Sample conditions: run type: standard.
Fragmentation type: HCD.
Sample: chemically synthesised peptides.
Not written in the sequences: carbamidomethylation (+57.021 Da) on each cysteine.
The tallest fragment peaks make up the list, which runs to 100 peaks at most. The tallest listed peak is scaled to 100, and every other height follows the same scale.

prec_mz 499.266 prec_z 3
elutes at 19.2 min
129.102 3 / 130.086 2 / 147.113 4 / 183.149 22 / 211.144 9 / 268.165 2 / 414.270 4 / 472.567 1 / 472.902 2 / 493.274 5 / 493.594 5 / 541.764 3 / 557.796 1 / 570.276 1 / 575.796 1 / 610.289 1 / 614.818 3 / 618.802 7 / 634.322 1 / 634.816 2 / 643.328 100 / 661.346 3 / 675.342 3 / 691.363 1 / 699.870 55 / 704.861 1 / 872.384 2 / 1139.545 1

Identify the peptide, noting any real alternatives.
PLGNETERGQPGLK
Confidence: 98%
Runners-up: -

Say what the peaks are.
y1-H2O 129.102
y1-NH3 130.086
y1 147.113
a2 183.149
b2 211.144
b3 268.165
y4 414.270
y9++ 493.274
prec-NH3+++ 493.594
b10++ 541.764
y10++ 557.796
b12-NH3++ 610.289
y11++ 614.818
b12++ 618.802
y12-H2O++ 634.322
y12-NH3++ 634.816
y12++ 643.328
b13++ 675.342
y13-NH3++ 691.363
y13++ 699.870

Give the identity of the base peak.
What appears at m/z 643.328 is y12++, namely the last 12 residues (GNETERGQPGLK), charge 2+.

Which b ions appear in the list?
b2, b3, b10, b12 and b13.

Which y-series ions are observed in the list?
y1, y4, y9, y10, y11, y12 and y13.